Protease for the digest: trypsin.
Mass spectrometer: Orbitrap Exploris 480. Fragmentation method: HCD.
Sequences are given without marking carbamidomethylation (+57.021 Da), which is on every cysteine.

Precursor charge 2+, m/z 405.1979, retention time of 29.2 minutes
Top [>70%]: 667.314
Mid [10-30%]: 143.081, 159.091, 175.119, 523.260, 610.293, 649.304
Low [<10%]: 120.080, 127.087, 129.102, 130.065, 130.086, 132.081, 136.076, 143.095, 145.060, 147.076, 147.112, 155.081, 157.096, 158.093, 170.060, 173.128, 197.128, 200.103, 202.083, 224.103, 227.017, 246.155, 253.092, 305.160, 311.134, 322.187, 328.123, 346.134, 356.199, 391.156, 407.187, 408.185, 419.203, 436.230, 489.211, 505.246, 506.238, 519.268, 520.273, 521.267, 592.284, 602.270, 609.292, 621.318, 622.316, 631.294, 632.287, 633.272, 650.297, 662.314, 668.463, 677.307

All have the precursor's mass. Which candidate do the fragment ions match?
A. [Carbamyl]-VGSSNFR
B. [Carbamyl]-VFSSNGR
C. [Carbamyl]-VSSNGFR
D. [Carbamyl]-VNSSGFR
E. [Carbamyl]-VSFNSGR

Candidate A. Matched b and y ions per candidate: 8 for A, 3 for B, 4 for C, 4 for D and 3 for E.

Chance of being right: 85%
Fragment matches: 175.119 is y_1, 322.187 is y_2, 436.230 is y_3, 523.260 is y_4, 610.293 is y_5, 667.314 is y_6, 143.081 is b_1, 200.103 is b_2, 158.093 is y_1-NH3, 305.160 is y_2-NH3, 419.203 is y_3-NH3, 505.246 is y_4-H2O, 506.238 is y_4-NH3, 592.284 is y_5-H2O, 649.304 is y_6-H2O, 145.060 is int GS, 202.083 is int SN, 346.134 is int GSSN, 120.080 is imm(F)